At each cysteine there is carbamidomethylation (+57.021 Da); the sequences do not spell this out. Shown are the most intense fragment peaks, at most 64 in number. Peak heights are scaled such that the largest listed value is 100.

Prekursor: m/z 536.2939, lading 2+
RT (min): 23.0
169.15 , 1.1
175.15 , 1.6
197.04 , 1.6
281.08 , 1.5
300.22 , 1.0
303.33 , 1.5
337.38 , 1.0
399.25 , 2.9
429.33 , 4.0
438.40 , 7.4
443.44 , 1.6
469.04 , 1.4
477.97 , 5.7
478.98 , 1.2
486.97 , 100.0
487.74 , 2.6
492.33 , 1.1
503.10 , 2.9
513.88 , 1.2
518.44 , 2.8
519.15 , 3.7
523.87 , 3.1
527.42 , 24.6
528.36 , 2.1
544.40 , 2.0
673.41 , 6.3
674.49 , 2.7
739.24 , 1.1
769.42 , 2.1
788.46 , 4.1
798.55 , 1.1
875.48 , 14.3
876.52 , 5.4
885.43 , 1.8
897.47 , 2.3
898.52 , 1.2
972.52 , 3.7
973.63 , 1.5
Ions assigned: 175.15 y1, 544.40 y4, 673.41 y5, 788.46 y6, 875.48 y7, 438.40 y7(2+), 972.52 y8, 486.97 y8(2+), 399.25 b4, 769.42 b7, 897.47 b8, 429.33 y7-18(2+), 477.97 y8-18(2+), 527.42 parent-18(2+), 674.49 y5 isotope, 876.52 y7 isotope, 898.52 b8 isotope, 973.63 y8 isotope
Putative peptide: VPSDEQIKR
Reliability: 0.99
Modified residues: none; Formula: C45H78N14O16; Share of listed intensity explained: 84%; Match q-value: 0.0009; Measured neutral mass: 1070.573 Da

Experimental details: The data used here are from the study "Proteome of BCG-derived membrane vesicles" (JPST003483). The biological material was derived from Mycobacterium tuberculosis variant bovis BCG. Recorded for this sample: strain: BCG; material: membrane vesicles; extract: SDS-PAGE in-gel tryptic digest. The protease used was trypsin. The spectra were recorded on LTQ Orbitrap Velos Pro. Fragment masses are of low resolution, good to about 0.5 m/z.